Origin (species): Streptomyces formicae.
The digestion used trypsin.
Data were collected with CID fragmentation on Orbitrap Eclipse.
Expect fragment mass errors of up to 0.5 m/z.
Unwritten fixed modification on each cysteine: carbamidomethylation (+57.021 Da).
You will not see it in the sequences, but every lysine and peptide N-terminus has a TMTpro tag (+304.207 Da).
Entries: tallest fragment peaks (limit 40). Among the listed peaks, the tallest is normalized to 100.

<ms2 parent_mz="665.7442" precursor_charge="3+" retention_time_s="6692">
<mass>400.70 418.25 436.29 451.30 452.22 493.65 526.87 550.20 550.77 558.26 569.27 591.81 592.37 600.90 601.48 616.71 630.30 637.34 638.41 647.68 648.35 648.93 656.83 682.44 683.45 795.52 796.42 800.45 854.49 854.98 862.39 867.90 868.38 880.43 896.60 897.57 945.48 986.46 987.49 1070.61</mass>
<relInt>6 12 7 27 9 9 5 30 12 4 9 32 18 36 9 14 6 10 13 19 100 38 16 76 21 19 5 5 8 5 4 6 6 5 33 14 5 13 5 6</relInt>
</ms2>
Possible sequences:
#1 LPGDLADITLPALLLR (confidence 90%)
Modified residues: only the fixed ones
Elemental formula: C86[13C]7H160N20[15N]2O25
Mass error: +0.4 ppm
Bond coverage: 8 of 15
Neutral mass: 1994.211 Da
Fragment matches:
mz,ion
648.35,b10-H2O++
682.44,y6
600.90,b9++
896.60,y8
591.81,b9-H2O++
550.20,b8++
683.45,y6 13C
795.52,y7
897.57,y8 13C
986.46,b7
418.25,b1
436.29,b6++
796.42,y7 13C
854.98,b14++
987.49,b7 13C
800.45,b5